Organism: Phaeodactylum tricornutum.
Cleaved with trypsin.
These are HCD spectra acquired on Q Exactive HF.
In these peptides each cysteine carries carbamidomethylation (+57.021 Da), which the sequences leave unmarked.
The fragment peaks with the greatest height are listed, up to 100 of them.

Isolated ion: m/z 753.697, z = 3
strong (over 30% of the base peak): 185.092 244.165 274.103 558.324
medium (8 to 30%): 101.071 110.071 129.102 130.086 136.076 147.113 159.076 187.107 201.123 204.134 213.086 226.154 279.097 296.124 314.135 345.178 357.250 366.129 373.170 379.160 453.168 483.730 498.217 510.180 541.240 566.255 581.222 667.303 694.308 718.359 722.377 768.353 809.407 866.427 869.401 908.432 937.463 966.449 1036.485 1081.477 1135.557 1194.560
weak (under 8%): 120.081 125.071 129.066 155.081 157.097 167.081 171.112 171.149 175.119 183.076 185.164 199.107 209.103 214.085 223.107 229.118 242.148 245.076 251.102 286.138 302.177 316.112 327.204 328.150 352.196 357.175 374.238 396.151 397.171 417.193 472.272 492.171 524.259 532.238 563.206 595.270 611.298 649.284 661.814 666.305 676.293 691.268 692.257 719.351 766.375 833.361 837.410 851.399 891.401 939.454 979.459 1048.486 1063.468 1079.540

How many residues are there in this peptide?
21 residues long.

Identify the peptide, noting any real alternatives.
DPTTTIHAEDLQAGSSYDIPK [firm, 99%]

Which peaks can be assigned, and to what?
244.165 y2, 185.092 a2, 866.427 y8, 147.113 y1, 129.102 y1-18, 1081.477 b10, 937.463 y9, 101.071 immonium Q, 136.076 immonium Y, 110.071 immonium H, 213.086 b2, 226.154 y2-18, 366.129 internal SYD, 201.123 internal DL-28, 357.250 y3, 483.730 b9^2, 1194.560 b11, 966.449 b9, 314.135 b3, 130.086 y1-17, 296.124 b3-18, 722.377 y6, 541.240 b10^2, 809.407 y7, 498.217 b5-18, 279.097 internal YD, 472.272 y4, 209.103 internal HA, 611.298 b6-18, 171.112 internal PT-28, 1048.486 y10-17, 397.171 b4-18, 766.375 b7, 199.107 internal PT, 532.238 b10-18^2, 251.102 internal SY, 1063.468 b10-18, 229.118 internal DL, 223.107 internal SY-28, 242.148 internal LQ, 837.410 b8, 357.175 internal DLQ, 524.259 y10-18^2, 129.066 internal AG, 352.196 internal TIH, 316.112 internal AED, 245.076 internal ED, 286.138 a3, 661.814 b12^2

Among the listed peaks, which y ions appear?
y1, y2, y3, y4, y6, y7, y8 and y9.

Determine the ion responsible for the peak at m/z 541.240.
You are looking at b10^2 at m/z 541.240, which corresponds to the first 10 residues (DPTTTIHAED), charge 2+.